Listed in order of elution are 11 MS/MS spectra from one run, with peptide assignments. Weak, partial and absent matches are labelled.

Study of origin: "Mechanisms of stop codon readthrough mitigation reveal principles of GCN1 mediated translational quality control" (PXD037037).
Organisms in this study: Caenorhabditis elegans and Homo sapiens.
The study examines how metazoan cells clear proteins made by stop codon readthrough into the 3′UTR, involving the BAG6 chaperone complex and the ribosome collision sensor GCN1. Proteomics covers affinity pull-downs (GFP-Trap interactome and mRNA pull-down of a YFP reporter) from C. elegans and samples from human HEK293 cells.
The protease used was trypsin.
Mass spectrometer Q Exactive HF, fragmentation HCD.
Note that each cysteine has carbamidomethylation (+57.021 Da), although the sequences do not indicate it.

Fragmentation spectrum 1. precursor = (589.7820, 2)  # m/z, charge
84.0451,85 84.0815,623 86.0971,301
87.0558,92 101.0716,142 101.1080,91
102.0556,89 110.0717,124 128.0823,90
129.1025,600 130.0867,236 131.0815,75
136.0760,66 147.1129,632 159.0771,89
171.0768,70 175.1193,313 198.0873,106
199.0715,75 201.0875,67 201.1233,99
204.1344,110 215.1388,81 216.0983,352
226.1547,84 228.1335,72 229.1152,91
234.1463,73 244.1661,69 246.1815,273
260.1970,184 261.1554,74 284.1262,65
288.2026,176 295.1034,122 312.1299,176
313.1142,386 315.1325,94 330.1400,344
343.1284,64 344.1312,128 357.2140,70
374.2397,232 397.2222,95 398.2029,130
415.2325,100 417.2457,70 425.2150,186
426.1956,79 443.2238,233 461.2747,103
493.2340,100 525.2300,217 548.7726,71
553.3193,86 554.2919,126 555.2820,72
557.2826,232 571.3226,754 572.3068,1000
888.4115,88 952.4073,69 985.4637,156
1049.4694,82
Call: KPGEM[+15.9949]SDELR isolated at M+1, 70%
Interpreted peaks: y1 (175.1193) | y2 (288.2026) | y3 (417.2457) | y8 (952.4073) | y9 (1049.4694) | y9^2 (525.2300) | b2 (226.1547) | y8-CH4SO (888.4115) | y9-CH4SO (985.4637) | y9-CH4SO^2 (493.2340) | b6-NH3^2 (315.1325) | a1 (101.1080) | precursor-CH4SO^2 (557.2826) | E-H2O immonium (84.0451) | K-NH3 immonium (84.0815) | L/I immonium (86.0971) | E immonium (102.0556)

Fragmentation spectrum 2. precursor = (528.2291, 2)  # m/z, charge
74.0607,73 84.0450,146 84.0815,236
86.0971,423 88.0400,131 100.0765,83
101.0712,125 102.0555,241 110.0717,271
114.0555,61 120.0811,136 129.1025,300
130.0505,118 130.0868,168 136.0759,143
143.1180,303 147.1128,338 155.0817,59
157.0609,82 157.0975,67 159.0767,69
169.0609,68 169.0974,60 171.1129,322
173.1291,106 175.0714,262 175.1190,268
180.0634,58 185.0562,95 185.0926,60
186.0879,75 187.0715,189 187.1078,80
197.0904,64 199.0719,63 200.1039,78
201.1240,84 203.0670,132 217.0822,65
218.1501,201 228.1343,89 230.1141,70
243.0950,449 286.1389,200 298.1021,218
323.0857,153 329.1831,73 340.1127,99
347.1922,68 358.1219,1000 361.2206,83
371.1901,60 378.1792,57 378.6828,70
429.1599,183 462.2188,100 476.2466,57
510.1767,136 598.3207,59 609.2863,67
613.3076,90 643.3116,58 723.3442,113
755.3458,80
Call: DSENFDEAK isolated at M+1, 90%
Mods: none | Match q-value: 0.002
Interpreted peaks: y1 (147.1128) | y2 (218.1501) | y3 (347.1922) | y4 (462.2188) | y5 (609.2863) | b2 (203.0670) | y1-H2O (129.1025) | y1-NH3 (130.0868) | y2-NH3 (201.1240) | y3-H2O (329.1831) | b2-H2O (185.0562) | a1 (88.0400) | a2 (175.0714) | E-H2O immonium (84.0450) | K-NH3 immonium (84.0815) | E immonium (102.0555) | F immonium (120.0811)

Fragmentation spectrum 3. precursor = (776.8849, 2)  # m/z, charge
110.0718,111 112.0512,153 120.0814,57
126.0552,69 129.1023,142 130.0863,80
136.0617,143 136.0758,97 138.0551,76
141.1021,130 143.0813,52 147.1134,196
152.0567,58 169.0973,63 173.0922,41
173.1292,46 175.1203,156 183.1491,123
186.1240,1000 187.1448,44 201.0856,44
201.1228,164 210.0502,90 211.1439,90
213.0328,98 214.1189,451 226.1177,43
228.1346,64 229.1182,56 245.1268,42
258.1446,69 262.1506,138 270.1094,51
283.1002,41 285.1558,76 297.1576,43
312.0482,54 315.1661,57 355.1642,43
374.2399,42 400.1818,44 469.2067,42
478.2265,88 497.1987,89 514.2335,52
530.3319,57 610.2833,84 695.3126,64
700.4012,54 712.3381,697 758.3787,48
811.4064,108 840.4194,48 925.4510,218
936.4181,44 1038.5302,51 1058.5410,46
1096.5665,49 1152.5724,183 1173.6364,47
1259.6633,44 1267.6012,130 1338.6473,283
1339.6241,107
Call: NRENPTKWESYK isolated at M+1, 85%
Mods: none | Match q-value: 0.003
Interpreted peaks: y1 (147.1134) | y8 (1038.5302) | y9 (1152.5724) | b4 (514.2335) | b6 (712.3381) | y1-H2O (129.1023) | y1-NH3 (130.0863) | b6-NH3 (695.3126) | Y immonium (136.0758)

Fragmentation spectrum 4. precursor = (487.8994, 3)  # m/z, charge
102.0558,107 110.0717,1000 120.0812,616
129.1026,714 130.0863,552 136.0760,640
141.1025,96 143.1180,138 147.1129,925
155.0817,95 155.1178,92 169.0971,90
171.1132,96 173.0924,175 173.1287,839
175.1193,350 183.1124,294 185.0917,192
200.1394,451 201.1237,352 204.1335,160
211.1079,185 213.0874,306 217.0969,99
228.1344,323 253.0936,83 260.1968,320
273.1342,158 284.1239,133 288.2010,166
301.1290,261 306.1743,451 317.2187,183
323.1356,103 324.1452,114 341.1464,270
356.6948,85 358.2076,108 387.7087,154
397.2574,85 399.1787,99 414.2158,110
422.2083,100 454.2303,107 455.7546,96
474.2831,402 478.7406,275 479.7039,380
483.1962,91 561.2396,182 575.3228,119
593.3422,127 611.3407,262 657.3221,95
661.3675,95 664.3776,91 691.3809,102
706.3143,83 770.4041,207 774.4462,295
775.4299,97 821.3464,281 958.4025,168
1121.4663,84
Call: LNIYHDCNDGIK, 99%
Mods: only the fixed ones | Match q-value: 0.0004
Interpreted peaks: y1 (147.1129) | y2 (260.1968) | y3 (317.2187) | y6 (706.3143) | y7 (821.3464) | y8 (958.4025) | y8^2 (479.7039) | y9 (1121.4663) | y9^2 (561.2396) | b2 (228.1344) | y1-H2O (129.1026) | y1-NH3 (130.0863) | b2-NH3 (211.1079) | a2 (200.1394) | int. IYH (414.2158) | H immonium (110.0717) | Y immonium (136.0760)

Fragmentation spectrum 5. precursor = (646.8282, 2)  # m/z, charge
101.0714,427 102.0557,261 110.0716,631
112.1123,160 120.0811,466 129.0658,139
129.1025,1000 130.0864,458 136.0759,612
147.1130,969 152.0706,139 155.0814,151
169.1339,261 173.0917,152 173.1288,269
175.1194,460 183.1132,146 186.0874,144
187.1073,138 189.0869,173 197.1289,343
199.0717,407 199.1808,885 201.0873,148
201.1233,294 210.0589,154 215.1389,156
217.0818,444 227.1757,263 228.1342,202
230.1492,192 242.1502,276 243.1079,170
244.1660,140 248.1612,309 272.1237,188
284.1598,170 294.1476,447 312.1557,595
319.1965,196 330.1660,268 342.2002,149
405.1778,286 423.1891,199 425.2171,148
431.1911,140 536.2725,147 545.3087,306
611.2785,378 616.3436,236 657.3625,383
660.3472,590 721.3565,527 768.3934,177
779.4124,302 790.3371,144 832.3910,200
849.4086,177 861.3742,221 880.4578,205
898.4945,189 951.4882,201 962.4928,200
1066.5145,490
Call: ESILQGQIEM[+15.9949]K isolated at M+1, 90%
Mods: oxidation on M10 | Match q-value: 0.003
Interpreted peaks: y1 (147.1130) | y2 (294.1476) | y3 (423.1891) | y4 (536.2725) | y6 (721.3565) | y7 (849.4086) | y7^2 (425.2171) | y8 (962.4928) | b2 (217.0818) | b3 (330.1660) | y1-H2O (129.1025) | y1-NH3 (130.0864) | y2-CH4SO (230.1492) | y3-H2O (405.1778) | y7-NH3 (832.3910) | y8-CH4SO (898.4945) | b2-H2O (199.0717) | b3-H2O (312.1557) | a1 (102.0557) | a2 (189.0869) | Q immonium (101.0714)

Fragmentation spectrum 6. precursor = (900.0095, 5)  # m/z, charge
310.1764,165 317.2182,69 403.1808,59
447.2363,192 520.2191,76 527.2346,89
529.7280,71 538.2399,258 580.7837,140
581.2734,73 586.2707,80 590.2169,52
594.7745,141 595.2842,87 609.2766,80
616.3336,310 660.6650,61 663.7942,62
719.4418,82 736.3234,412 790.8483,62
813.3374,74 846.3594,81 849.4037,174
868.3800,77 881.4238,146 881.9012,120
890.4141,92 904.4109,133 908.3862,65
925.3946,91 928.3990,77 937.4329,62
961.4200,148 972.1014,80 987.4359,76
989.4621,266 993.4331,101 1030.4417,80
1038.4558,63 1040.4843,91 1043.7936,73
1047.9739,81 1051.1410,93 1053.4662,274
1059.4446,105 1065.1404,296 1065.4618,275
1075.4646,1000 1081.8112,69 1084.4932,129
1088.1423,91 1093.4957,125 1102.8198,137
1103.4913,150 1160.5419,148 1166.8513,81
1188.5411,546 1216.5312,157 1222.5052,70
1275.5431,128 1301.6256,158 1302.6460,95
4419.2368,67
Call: TTTVRDDDGNIISQSQTISHGNPHETDTEQYGM[+15.9949]ISSDHYK isolated at M+2, 80% or TTTVRDDDGNIISQSQTISHGN[+0.9840]PHETDTEQYGM[+15.9949]ISSDHYK isolated at M+1, 5%
The 1 Da shift has two readings: isotope or deamidation.
Interpreted peaks under the best match: y2 (310.1764) | y3 (447.2363) | y6 (736.3234) | y7 (849.4037) | y9 (1053.4662) | y9^2 (527.2346) | y10 (1216.5312) | y26^3 (993.4331) | y28^3 (1065.1404) | y29^3 (1102.8198) | b8 (904.4109) | b9 (961.4200) | b10 (1075.4646) | b10^2 (538.2399) | b11 (1188.5411) | b11^2 (594.7745) | b12 (1301.6256) | b30^3 (1093.4957) | b32^3 (1166.8513) | y9-CH4SO (989.4621) | y11-H2O^2 (663.7942) | y21-H2O^2 (1222.5052) | b10-NH3^2 (529.7280) | b11-NH3^2 (586.2707) | int. ISSD (403.1808)

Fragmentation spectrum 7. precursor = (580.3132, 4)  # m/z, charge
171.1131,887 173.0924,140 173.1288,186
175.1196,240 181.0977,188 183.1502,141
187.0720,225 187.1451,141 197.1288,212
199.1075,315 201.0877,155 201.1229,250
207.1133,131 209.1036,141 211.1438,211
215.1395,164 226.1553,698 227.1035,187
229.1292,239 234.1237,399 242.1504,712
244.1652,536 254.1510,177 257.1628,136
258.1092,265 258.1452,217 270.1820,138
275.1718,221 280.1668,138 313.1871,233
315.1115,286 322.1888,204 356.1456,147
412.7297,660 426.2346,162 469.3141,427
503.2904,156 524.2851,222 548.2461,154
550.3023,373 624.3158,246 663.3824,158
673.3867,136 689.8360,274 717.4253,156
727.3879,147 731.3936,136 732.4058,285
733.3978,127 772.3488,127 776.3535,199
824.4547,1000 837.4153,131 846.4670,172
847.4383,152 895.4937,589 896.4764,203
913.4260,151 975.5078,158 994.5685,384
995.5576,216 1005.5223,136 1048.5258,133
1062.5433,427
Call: AVAAPTVQTEGEAVVAPEEPKPK, 90%
Mods: none | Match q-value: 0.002
Interpreted peaks: y2 (244.1652) | y4 (469.3141) | y7 (824.4547) | y7^2 (412.7297) | y8 (895.4937) | y9 (994.5685) | b2 (171.1131) | b3 (242.1504) | b4 (313.1871) | y2-H2O (226.1553) | y14-H2O^2 (731.3936) | int. GEA (258.1092) | int. AVV (270.1820) | int. PEE (356.1456) | int. PTVQ (426.2346)

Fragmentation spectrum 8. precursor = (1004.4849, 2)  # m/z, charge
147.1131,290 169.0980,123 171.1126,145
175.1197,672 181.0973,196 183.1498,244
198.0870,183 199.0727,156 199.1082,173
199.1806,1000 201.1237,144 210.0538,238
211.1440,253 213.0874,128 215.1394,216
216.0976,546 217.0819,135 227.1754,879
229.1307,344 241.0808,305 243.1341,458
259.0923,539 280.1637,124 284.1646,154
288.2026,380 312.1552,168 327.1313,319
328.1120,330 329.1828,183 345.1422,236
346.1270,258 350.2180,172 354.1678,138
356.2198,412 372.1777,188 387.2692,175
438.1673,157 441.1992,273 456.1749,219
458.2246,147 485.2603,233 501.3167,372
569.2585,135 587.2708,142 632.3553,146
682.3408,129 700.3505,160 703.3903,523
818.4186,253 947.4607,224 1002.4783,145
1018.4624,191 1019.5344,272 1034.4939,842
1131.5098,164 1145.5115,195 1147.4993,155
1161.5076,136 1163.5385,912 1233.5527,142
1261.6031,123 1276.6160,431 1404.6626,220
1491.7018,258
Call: no confident match

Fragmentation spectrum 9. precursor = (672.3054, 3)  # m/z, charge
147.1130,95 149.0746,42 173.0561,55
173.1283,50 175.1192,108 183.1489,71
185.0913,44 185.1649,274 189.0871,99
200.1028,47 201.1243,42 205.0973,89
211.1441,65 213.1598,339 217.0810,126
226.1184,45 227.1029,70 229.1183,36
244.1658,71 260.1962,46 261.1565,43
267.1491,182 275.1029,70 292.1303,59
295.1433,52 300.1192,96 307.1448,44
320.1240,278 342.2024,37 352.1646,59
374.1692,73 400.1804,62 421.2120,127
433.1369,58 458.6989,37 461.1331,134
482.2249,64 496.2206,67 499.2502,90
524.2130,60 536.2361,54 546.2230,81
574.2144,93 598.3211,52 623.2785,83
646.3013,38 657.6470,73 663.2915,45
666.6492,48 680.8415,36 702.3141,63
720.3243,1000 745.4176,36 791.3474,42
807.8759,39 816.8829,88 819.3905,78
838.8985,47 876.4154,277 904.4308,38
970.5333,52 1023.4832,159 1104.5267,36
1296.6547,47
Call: no reliable match

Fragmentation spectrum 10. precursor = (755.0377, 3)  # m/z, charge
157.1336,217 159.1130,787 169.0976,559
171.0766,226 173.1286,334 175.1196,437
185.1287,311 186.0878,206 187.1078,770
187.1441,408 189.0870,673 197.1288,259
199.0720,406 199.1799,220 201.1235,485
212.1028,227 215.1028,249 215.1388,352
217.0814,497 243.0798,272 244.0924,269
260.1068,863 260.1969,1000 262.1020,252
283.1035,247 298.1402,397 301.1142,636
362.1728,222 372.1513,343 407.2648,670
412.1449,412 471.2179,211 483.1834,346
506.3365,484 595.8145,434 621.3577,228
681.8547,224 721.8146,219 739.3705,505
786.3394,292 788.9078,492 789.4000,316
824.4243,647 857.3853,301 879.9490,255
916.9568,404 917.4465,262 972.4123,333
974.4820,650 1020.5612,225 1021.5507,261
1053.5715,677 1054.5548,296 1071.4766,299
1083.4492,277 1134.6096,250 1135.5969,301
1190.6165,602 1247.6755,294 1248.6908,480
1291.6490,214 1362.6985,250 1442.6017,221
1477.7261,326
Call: VSEN[+0.9840]GQAVDATHGEFVDVFLK, 95%
Mods: deamidation on N4 | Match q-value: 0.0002
Interpreted peaks: y2 (260.1969) | y3 (407.2648) | y4 (506.3365) | y5 (621.3577) | y9 (1053.5715) | y10 (1190.6165) | y10^2 (595.8145) | y11 (1291.6490) | y12 (1362.6985) | y12^2 (681.8547) | y13 (1477.7261) | y13^2 (739.3705) | y14^2 (788.9078) | y15^2 (824.4243) | y17^2 (916.9568) | y18^2 (974.4820) | b2 (187.1078) | b10 (972.4123) | y16-NH3^2 (879.9490) | b2-H2O (169.0976) | b3-H2O (298.1402) | a2 (159.1130) | int. GQ (186.0878) | int. SE-CO (189.0870) | int. SE-H2O (199.0720) | int. VD (215.1028) | int. SE (217.0814) | int. N[+0.9840]GQ (301.1142) | int. FVD (362.1728) | int. N[+0.9840]GQA (372.1513)

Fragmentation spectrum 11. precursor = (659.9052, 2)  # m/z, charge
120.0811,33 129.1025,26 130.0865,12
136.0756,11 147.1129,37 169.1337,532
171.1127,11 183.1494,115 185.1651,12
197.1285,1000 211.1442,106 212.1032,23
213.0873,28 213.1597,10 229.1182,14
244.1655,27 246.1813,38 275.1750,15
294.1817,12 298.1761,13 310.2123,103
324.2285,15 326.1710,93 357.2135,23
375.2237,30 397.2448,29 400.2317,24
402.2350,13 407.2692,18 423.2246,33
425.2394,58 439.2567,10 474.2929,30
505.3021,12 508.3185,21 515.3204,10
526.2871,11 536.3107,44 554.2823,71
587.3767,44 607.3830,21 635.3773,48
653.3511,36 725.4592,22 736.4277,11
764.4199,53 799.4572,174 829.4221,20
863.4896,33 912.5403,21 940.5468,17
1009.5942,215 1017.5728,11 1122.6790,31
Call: PVIPLPDLVEVK, 99%
Mods: none | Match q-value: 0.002
Interpreted peaks: y1 (147.1129) | y2 (246.1813) | y3 (375.2237) | y4 (474.2929) | y5 (587.3767) | y7 (799.4572) | y7^2 (400.2317) | y8 (912.5403) | y9 (1009.5942) | y9^2 (505.3021) | y10 (1122.6790) | b2 (197.1285) | b3 (310.2123) | b4 (407.2692) | y1-H2O (129.1025) | y1-NH3 (130.0865) | y3-H2O (357.2135) | a2 (169.1337) | int. IP-CO (183.1494) | int. VI-CO (185.1651) | int. IP (211.1442) | int. PD (213.0873) | int. VI (213.1597) | int. DL (229.1182) | int. IPL (324.2285) | int. LPD (326.1710) | int. PLPD (423.2246) | int. PDLV (425.2394) | int. LPDL (439.2567) | int. PLPDL (536.3107) | int. PDLVE (554.2823) | int. PLPDLV (635.3773) | int. PDLVEV (653.3511)